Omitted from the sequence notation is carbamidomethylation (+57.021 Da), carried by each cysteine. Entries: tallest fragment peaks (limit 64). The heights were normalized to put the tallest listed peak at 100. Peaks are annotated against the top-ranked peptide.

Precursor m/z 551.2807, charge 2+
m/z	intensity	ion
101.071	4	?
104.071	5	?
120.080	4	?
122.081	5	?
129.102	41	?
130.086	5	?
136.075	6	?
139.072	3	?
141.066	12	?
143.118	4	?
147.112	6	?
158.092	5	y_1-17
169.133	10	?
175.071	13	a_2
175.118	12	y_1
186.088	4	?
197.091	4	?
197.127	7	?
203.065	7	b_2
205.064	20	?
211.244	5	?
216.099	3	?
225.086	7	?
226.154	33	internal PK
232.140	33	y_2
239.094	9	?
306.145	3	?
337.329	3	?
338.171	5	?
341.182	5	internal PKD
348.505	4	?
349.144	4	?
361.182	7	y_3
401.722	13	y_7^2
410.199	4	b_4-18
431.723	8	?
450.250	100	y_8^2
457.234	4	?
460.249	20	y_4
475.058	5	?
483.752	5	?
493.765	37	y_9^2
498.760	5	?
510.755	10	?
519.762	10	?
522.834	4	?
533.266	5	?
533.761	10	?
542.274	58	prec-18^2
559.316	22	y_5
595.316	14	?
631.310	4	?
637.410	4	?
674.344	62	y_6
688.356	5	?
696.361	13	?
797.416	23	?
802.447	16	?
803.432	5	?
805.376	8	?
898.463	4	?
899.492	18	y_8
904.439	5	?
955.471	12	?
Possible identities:
1. DSPKDVVEGR (0.99)
Modified residues: none
Precursor error: +0.6 ppm
Bonds covered: 9 of 9
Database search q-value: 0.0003
Order taken from the database: none
Looks chimeric with: M(ox)GTTTGYTVR [z=2] - 205.064 [b_2], 595.316 [y_5], 696.361 [y_6], 797.416 [y_7], 898.463 [y_8]

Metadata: The sample was obtained from Marchantia polymorpha. Protein digestion was performed with trypsin. Setup: Q Exactive Plus, HCD.